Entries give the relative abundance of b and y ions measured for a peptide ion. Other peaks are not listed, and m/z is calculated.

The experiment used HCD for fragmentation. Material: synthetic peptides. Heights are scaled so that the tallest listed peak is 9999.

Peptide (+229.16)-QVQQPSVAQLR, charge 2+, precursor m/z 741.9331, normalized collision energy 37
175.119 (rel. 4799) y1
288.203 (rel. 700) y2
358.229 (rel. 9999) b1
416.262 (rel. 500) y3
457.297 (rel. 4699) b2
487.299 (rel. 1100) y4
585.356 (rel. 5698) b3
586.367 (rel. 1200) y5
673.399 (rel. 600) y6
713.414 (rel. 7299) b4
770.452 (rel. 7402) y7
810.467 (rel. 200) b5
897.499 (rel. 1700) b6
898.510 (rel. 2600) y8
996.568 (rel. 1300) b7
1026.569 (rel. 4099) y9
1067.605 (rel. 1400) b8
1125.637 (rel. 5200) y10
1195.663 (rel. 900) b9

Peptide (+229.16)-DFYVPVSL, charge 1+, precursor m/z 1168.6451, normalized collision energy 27
345.197 (rel. 300) b1
415.255 (rel. 400) y4
492.266 (rel. 600) b2
514.324 (rel. 200) y5
655.329 (rel. 3501) b3
754.397 (rel. 9999) b4
851.450 (rel. 200) b5
950.518 (rel. 800) b6
1037.551 (rel. 400) b7

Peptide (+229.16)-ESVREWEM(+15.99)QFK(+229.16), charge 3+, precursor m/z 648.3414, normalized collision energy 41
351.211 (rel. 3076) b4^2+
359.213 (rel. 3845) b1
376.276 (rel. 9999) y1
415.732 (rel. 2693) b5^2+
446.245 (rel. 3845) b2
508.772 (rel. 769) b6^2+
523.344 (rel. 7690) y2
545.313 (rel. 3269) b3
573.293 (rel. 3462) b7^2+
651.403 (rel. 3654) y3
830.457 (rel. 769) b5
1145.579 (rel. 961) b7
1567.741 (rel. 3076) b10

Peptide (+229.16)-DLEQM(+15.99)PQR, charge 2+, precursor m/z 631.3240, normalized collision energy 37
175.119 (rel. 5400) y1
303.178 (rel. 200) y2
345.197 (rel. 6298) b1
400.230 (rel. 3300) y3
458.281 (rel. 2600) b2
547.266 (rel. 200) y4
587.324 (rel. 8197) b3
675.324 (rel. 600) y5
715.382 (rel. 9999) b4
804.367 (rel. 400) y6
862.418 (rel. 2400) b5
917.451 (rel. 1100) y7
1087.529 (rel. 500) b7

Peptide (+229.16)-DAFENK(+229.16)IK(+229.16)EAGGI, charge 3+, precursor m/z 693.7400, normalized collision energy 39
132.102 (rel. 400) y1
189.123 (rel. 400) y2
246.145 (rel. 300) y3
345.197 (rel. 9999) b1
416.234 (rel. 4799) b2
563.303 (rel. 3100) b3
582.327 (rel. 4399) b6^2+
637.416 (rel. 800) y8^2+
638.869 (rel. 1999) b7^2+
692.345 (rel. 3899) b4
758.959 (rel. 700) y10^2+
803.482 (rel. 6000) y6
806.388 (rel. 1500) b5
817.498 (rel. 300) b8^2+
832.493 (rel. 800) y11^2+
868.011 (rel. 2900) y12^2+
916.567 (rel. 1800) y7
1163.646 (rel. 400) b6

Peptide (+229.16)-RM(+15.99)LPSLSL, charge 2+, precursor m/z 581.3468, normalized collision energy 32
132.102 (rel. 2300) y1
219.134 (rel. 9999) y2
332.218 (rel. 700) y3
372.225 (rel. 700) b4^2+
386.271 (rel. 900) b1
415.741 (rel. 4599) b5^2+
472.283 (rel. 6801) b6^2+
515.799 (rel. 9501) b7^2+
516.303 (rel. 7099) y5
533.307 (rel. 400) b2
646.391 (rel. 1200) b3
830.476 (rel. 700) b5
943.560 (rel. 1500) b6
1030.592 (rel. 300) b7

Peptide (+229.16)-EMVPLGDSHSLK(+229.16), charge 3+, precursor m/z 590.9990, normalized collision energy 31
357.229 (rel. 1999) y4^2+
359.213 (rel. 400) b1
376.276 (rel. 2300) y1
400.745 (rel. 2500) y5^2+
458.258 (rel. 400) y6^2+
486.769 (rel. 700) y7^2+
489.360 (rel. 3501) y2
490.253 (rel. 1200) b2
576.392 (rel. 9999) y3
589.322 (rel. 7402) b3
591.838 (rel. 1500) y9^2+
598.303 (rel. 1500) b9^2+
641.372 (rel. 200) y10^2+
641.819 (rel. 1700) b10^2+
686.374 (rel. 200) b4
706.892 (rel. 200) y11^2+
713.451 (rel. 1100) y4
799.459 (rel. 1300) b5
800.483 (rel. 700) y5
856.480 (rel. 500) b6
915.510 (rel. 200) y6
971.507 (rel. 4799) b7
972.531 (rel. 2300) y7
1058.539 (rel. 4199) b8
1182.668 (rel. 600) y9

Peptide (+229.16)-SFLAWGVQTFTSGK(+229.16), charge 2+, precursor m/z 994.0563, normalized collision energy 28
317.202 (rel. 1666) b1
376.276 (rel. 1428) y1
433.297 (rel. 952) y2
464.271 (rel. 2856) b2
520.329 (rel. 2619) y3
577.355 (rel. 6191) b3
621.377 (rel. 2856) y4
648.392 (rel. 9999) b4
768.445 (rel. 2142) y5
834.471 (rel. 7382) b5
869.493 (rel. 2856) y6
891.493 (rel. 2619) b6
990.561 (rel. 4284) b7
997.552 (rel. 4523) y7
1096.620 (rel. 1428) y8
1118.620 (rel. 1190) b8
1153.641 (rel. 8568) y9
1219.667 (rel. 714) b9
1339.721 (rel. 5000) y10
1410.758 (rel. 3332) y11
1523.842 (rel. 1666) y12

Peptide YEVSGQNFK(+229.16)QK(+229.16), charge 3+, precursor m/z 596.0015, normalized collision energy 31
293.113 (rel. 5200) b2
376.276 (rel. 1400) y1
392.182 (rel. 500) b3
431.300 (rel. 1100) y3^2+
504.334 (rel. 800) y2
504.834 (rel. 800) y4^2+
561.855 (rel. 2300) y5^2+
625.885 (rel. 800) y6^2+
654.395 (rel. 4299) y7^2+
697.911 (rel. 9999) y8^2+
747.446 (rel. 7402) y9^2+
811.967 (rel. 1200) y10^2+

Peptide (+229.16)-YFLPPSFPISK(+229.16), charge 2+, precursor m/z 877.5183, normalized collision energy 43
376.276 (rel. 1700) y1
393.234 (rel. 9999) b1
463.308 (rel. 3100) y2
540.302 (rel. 8398) b2
551.329 (rel. 200) y8^2+
576.392 (rel. 400) y3
653.386 (rel. 2500) b3
673.445 (rel. 4199) y4
750.439 (rel. 100) b4
820.513 (rel. 700) y5
907.545 (rel. 400) y6
1004.598 (rel. 800) y7
1101.651 (rel. 1100) y8